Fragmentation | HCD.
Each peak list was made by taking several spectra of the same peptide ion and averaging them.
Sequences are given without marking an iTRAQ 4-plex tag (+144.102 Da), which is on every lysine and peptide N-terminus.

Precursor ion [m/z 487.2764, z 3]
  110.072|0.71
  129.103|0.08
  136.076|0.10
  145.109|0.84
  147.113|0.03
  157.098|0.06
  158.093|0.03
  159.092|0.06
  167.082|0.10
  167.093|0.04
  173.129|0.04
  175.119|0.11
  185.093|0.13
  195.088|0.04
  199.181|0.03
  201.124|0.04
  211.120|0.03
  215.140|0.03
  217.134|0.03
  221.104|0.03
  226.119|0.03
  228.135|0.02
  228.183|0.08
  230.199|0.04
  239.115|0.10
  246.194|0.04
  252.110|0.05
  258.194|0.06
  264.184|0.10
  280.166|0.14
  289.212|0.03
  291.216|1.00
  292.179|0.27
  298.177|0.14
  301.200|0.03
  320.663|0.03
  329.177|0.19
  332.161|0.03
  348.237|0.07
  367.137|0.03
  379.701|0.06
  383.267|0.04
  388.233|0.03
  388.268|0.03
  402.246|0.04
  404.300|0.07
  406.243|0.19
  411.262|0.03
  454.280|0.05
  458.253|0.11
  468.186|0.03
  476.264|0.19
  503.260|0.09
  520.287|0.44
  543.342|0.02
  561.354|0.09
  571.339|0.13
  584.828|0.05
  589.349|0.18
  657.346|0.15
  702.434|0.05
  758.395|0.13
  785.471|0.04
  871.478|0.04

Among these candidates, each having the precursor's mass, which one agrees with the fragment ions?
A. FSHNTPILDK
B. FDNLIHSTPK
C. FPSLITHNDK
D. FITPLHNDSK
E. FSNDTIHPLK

Chosen: C (FPSLITHNDK).

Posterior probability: 0.99
Explained peaks:
* 291.216 = y1
* 145.109 = intact tag
* 110.072 = imm. H
* 520.287 = y3
* 292.179 = b1
* 329.177 = y4++
* 476.264 = b3
* 406.243 = y2
* 589.349 = b4
* 657.346 = y4
* 298.177 = PSL internal
* 280.166 = PSL-H2O internal
* 571.339 = b4-H2O
* 758.395 = y5
* 185.093 = PS internal
* 458.253 = b3-H2O
* 167.082 = PS-H2O internal
* 264.184 = a1
* 239.115 = TH internal
* 503.260 = y3-NH3
* 561.354 = a4
* 379.701 = y5++
* 157.098 = PS-CO internal
* 584.828 = y9++
* 702.434 = b5
* 252.110 = HN internal
* 201.124 = SL internal
* 173.129 = SL-CO internal
* 785.471 = b6-H2O
* 871.478 = y6
* 211.120 = TH-CO internal
* 367.137 = HND internal
* 320.663 = y4-NH3++
* 388.233 = y2-H2O
* 411.262 = PSLI internal
* 215.140 = IT internal
* 468.186 = THND internal
* 221.104 = TH-H2O internal